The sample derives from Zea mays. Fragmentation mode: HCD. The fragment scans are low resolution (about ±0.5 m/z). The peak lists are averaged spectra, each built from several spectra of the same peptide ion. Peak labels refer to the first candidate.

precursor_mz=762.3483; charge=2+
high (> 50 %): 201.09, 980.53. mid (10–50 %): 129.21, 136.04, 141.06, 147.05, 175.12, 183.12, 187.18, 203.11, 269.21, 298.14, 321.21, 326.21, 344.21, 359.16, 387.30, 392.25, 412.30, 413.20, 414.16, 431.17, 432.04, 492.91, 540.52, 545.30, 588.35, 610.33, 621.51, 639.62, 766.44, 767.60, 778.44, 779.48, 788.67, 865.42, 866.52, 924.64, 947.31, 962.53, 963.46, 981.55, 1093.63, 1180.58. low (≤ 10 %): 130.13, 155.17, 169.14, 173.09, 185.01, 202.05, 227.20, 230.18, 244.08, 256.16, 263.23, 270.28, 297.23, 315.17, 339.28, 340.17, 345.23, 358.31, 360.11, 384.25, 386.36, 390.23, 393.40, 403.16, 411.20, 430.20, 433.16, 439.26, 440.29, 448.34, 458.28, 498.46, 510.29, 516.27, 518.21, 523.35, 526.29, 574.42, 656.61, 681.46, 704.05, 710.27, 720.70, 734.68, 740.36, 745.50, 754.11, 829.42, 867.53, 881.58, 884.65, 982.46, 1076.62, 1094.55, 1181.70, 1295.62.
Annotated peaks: a2+ 201.09; y10+ 980.53; y8+ 778.44; y10+ isotope 981.55; b4-H2O+ 413.20; y9+ 865.42; y3+ 321.21; b3+ 344.21; b4+ 431.17; y11+ 1093.63; y8+ isotope 779.48; b4-H2O+ isotope 414.16; y4+ 392.25; y12+ 1180.58; y6+ 610.33; y9+ isotope 866.52; y1+ 147.05; b3-H2O+ 326.21; y11+ isotope 1094.55; y12+ isotope 1181.70; y13+ 1295.62; y5+ 523.35; a4+ 403.16; b5-H2O+ 526.29; y7+ 681.46; a5+ 516.27
Proposed peptides:
1. DLDSIDSPASMASSK	0.99
Theoretical neutral mass: 1522.6821 Da
Share of listed intensity explained: 46%
Backbone bonds with an ion: 12 of 14